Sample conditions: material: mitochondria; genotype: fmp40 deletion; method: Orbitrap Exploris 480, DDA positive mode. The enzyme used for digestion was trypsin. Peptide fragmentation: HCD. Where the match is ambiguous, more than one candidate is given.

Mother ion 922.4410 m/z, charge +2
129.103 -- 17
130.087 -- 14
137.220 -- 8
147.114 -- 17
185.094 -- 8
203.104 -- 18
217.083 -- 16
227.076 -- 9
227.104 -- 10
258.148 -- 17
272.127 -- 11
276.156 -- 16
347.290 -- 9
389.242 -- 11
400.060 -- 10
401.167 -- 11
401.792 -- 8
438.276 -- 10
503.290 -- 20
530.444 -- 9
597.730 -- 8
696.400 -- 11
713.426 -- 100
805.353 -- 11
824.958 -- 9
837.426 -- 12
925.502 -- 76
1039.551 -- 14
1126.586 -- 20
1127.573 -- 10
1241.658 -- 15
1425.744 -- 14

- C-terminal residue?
  The residue is lysine (K).

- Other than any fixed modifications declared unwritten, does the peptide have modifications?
  No, there is none to report.

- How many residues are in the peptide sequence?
  17 residues long.

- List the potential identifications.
  TTSEGQNSNPDPLNIEK
P(correct): 99%

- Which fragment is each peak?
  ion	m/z
y6	713.426
y8	925.502
y4	503.290
y10	1126.586
b2	203.104
y2-H2O	258.148
y1	147.114
y1-H2O	129.103
y2	276.156
internal SE	217.083
y1-NH3	130.087
y9	1039.551
y3	389.242
y6-NH3	696.400
b4-H2O	401.167
b3-H2O	272.127
internal PLNI	438.276
b2-H2O	185.094

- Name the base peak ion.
  The peak at m/z 713.426 is y6: the last 6 residues (PLNIEK), charge 1+.

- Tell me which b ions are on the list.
  b2.

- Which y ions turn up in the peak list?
  y1, y2, y3, y4, y6, y8, y9 and y10.

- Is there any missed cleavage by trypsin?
  No missed sites.